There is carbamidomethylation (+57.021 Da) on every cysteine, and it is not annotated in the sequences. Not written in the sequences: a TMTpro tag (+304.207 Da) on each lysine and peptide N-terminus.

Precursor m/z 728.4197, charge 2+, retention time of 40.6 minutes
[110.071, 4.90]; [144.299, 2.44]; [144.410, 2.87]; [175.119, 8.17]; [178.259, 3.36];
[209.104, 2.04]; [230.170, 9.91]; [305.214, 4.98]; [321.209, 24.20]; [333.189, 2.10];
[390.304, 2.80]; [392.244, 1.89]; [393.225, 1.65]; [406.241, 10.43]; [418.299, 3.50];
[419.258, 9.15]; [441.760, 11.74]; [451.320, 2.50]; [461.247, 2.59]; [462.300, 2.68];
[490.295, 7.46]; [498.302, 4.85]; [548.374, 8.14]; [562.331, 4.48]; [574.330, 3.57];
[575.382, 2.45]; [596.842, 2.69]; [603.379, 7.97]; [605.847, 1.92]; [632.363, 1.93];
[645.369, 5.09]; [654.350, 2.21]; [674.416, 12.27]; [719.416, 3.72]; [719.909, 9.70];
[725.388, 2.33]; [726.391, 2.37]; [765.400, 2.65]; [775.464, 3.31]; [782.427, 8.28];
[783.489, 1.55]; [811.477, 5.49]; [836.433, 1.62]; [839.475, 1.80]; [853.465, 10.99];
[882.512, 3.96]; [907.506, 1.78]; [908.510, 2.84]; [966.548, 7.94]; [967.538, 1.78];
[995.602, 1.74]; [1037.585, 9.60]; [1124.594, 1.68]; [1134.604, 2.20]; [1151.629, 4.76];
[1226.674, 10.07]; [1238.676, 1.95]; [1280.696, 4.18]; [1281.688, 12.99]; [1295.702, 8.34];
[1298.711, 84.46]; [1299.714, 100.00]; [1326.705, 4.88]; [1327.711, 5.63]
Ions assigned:
* 110.071 = H immonium
* 175.119 = y1
* 305.214 = intact tag
* 333.189 = y3
* 393.225 = int(ALAH)
* 406.241 = b5++
* 419.258 = b1
* 441.760 = b6++
* 461.247 = y4
* 462.300 = a2
* 490.295 = b2
* 498.302 = b7++
* 562.331 = b8++
* 574.330 = y5
* 575.382 = a3
* 596.842 = b9-H2O++
* 603.379 = b3
* 605.847 = b9++
* 632.363 = b10-H2O++
* 645.369 = y6
* 674.416 = b4
* 719.416 = precursor-H2O++
* 719.909 = precursor-NH3++
* 765.400 = y7-NH3
* 782.427 = y7
* 811.477 = b5
* 836.433 = y8-NH3
* 853.465 = y8
* 882.512 = b6
* 966.548 = y9
* 995.602 = b7
* 1037.585 = y10
Best match: NALAHALQSAR
Posterior probability: 99%
Lower-ranked matches: none close
Mods: only the fixed ones
Mass error: -2.1 ppm
Explained intensity: 36%
Cleavages seen: 10 of 10
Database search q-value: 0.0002

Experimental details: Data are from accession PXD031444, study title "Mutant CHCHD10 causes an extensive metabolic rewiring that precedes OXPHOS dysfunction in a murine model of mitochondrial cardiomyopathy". The sample under study is from Mus musculus. Sample details: material: heart. The peptides result from digestion with trypsin. Instrument: Orbitrap Fusion Lumos (fragmentation by HCD).